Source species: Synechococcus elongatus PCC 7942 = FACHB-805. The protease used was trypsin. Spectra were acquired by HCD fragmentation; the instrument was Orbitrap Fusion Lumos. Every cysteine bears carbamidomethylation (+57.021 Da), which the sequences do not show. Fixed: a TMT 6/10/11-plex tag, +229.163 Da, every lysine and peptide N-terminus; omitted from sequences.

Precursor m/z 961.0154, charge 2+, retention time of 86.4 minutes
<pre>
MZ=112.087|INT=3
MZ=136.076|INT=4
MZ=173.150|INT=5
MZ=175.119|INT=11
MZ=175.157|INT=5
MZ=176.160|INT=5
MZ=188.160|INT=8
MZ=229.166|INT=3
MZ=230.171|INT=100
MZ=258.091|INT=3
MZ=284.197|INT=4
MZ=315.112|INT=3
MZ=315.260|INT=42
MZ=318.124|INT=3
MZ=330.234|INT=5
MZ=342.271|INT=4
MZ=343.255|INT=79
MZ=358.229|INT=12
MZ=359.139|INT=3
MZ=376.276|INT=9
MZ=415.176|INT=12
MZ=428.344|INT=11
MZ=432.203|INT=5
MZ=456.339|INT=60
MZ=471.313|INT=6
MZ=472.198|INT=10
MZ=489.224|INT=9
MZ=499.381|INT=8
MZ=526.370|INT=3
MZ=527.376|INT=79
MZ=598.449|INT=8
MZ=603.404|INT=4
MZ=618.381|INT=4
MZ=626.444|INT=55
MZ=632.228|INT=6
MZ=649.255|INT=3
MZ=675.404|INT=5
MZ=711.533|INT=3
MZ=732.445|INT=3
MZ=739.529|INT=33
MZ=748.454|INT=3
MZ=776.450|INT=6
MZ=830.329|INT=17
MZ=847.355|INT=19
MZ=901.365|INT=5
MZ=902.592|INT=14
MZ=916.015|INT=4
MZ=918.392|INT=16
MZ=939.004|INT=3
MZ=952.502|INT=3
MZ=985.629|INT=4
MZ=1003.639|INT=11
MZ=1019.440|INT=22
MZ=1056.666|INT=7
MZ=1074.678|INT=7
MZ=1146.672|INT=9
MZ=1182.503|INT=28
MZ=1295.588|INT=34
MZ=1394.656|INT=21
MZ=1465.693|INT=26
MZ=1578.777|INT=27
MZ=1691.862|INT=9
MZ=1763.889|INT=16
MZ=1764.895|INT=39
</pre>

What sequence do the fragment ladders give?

The uncharged mass of the precursor at m/z 961.0154 (2+) is 1920.016 Da.

Starting from water plus a proton (19.018), the y series reads from the C-terminus:
y1 175.119: +156.101 = R
y3 432.203: +257.084 = maybe C(+57.02) + P, or E + Q; order not shown
y4 489.224: +57.021 = G
y5 649.255: +160.031 = C(+57.02)
y7 847.355: +198.100 = maybe P + T; order not shown
y8 918.392: +71.037 = A
y9 1019.440: +101.048 = T
y10 1182.503: +163.063 = Y
y11 1295.588: +113.085 = L/I
y12 1394.656: +99.068 = V
y13 1465.693: +71.037 = A
y14 1578.777: +113.084 = L/I
Difference between MH+ and the last y ion: 342.25 = L/I with the terminal +229.16

b ladder as read from the N-terminus, with a proton (1.007) as the base:
b1 343.255: +342.248 = L/I with the terminal +229.16
b2 456.339: +113.084 = L/I
b3 527.376: +71.037 = A
b4 626.444: +99.068 = V
b5 739.529: +113.085 = L/I
b6 902.592: +163.063 = Y
b7 1003.639: +101.047 = T
b8 1074.678: +71.039 = A

So far the sequence reads LLAVLYTA[198.100 Da]CG[257.084 Da]R, with masses in place of the unread parts. Mass does not tell L from I, so L stands for either.

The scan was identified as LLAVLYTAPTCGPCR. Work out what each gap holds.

PT weighs 198.100, for the gap of 198.100.
PC[+57.0215] weighs 257.083, for the gap of 257.084.
The whole peptide comes to 1920.016 Da, against 1920.016 measured.

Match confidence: 0.99
Identified fragments: imm(R-NH3) at 112.09, imm(Y) at 136.08, y1+ at 175.12, tag ion at 230.17, int(PC) at 258.09, int(LAV) at 284.20, int(CGP) at 315.11, a1+ at 315.26, y2-NH3+ at 318.12, b1+ at 343.26, int(PTC) at 359.14, y3-NH3+ at 415.18, a2+ at 428.34, y3+ at 432.20, b2+ at 456.34, y4-NH3+ at 472.20, y4+ at 489.22, a3+ at 499.38, b3+ at 527.38, a4+ at 598.45, b4+ at 626.44, y5-NH3+ at 632.23, y5+ at 649.26, a5+ at 711.53, b5+ at 739.53, y7-NH3+ at 830.33, y7+ at 847.36, y8-NH3+ at 901.37, b6+ at 902.59, y8+ at 918.39, precursor-NH3++ at 952.50, b7-H2O+ at 985.63, b7+ at 1003.64, y9+ at 1019.44, b8-H2O+ at 1056.67, b8+ at 1074.68, y10+ at 1182.50, y11+ at 1295.59, y12+ at 1394.66, y13+ at 1465.69, y14+ at 1578.78
Probably mixed in: QLFGTPGLFEQVK, 2+, precursor 961.56. Ions: y1+ at 376.28, b2+ at 471.31, y3+ at 603.40, b3+ at 618.38, b4+ at 675.40, y4+ at 732.45, b5+ at 776.45, y8+ at 1146.67